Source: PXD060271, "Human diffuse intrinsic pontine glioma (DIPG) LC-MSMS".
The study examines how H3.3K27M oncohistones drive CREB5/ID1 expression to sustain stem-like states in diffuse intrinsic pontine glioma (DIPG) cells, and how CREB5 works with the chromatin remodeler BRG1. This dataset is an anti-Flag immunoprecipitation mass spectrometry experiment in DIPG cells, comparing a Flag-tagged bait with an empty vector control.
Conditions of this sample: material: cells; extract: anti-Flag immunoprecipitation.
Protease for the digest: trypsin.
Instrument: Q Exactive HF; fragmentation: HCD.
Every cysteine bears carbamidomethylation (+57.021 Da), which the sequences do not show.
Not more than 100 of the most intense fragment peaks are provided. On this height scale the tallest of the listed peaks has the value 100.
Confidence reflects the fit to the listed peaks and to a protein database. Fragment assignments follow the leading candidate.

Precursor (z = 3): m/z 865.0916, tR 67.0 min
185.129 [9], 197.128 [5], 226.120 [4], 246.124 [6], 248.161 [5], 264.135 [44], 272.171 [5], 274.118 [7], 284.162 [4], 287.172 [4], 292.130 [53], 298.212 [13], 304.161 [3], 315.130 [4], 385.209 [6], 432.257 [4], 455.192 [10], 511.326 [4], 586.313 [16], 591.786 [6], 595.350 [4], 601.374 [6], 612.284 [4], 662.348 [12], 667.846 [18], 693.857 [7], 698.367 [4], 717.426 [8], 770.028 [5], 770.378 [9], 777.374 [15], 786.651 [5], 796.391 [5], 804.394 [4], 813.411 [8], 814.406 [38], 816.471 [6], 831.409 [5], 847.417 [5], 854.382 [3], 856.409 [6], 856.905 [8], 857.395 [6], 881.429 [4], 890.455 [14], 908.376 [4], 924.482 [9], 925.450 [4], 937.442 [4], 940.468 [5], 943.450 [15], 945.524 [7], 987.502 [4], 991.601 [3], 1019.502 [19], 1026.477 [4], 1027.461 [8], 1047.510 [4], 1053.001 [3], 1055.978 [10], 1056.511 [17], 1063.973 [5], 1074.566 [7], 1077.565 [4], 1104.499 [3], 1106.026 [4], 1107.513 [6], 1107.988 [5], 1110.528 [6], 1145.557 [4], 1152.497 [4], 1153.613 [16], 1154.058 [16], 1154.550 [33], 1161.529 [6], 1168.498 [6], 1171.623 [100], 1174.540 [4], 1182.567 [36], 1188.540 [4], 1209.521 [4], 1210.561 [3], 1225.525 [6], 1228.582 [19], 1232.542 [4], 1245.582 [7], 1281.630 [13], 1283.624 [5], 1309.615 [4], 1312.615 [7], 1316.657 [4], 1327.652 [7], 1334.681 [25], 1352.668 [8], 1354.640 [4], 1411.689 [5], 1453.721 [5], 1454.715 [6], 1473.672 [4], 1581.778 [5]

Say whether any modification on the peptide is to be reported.
No, there is none to report.

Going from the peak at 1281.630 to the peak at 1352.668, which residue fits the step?
The gap amounts to 71.038; the matching residue is alanine (A) at residue mass 71.037.

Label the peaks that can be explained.
304.161 is y2+ +ER, 432.257 is y3+ +K, 662.348 is y5+ +TE, 777.374 is y6+ +D, 890.455 is y7+ +L, 1019.502 is y8+ +E, 1182.567 is y9+ +Y, 591.786 is y9++, 1281.630 is y10+ +V, 1352.668 is y11+ +A, 1453.721 is y12+ +T, 1581.778 is y14+ +GA, 856.905 is y15++ +M, 1027.461 is y18++ +PED, 1055.978 is y19++ +G, 1154.058 is y21++ +PV, 287.172 is b3+ +SAK, 881.429 is b9+, 1312.615 is b14+, 1411.689 is b15+ +V, 1145.557 is b22++, 612.284 is b13-H2O++, 1154.550 is y21++ M+1, 1454.715 is y12+ M+1

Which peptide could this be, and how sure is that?
SAKPVGPEDMGATAVYELDTEKER (prob. 0.99)

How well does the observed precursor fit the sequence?
Theory gives m/z 865.0865; the error is then +5.9 ppm.

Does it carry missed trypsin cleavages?
Missed after K22; count 1.